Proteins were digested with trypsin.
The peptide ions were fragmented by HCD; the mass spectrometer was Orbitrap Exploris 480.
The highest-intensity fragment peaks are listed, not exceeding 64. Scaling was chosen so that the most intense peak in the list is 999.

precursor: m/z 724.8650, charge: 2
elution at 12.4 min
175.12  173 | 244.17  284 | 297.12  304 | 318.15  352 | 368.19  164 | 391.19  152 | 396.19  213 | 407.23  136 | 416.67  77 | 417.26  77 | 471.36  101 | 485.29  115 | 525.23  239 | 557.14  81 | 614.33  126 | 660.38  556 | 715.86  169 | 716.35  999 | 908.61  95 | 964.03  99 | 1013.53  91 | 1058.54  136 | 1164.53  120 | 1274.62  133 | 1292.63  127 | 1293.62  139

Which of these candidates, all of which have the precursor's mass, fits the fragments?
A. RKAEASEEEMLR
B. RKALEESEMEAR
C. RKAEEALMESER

Best fit: C

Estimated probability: 0.99
Interpreted peaks: 175.12 -> y1, 391.19 -> y3, 485.29 -> b4, 614.33 -> b5, 715.86 -> precursor-H2O 2+, 716.35 -> precursor-NH3 2+, 1058.54 -> b9, 1164.53 -> y10, 1274.62 -> b11, 1292.63 -> y11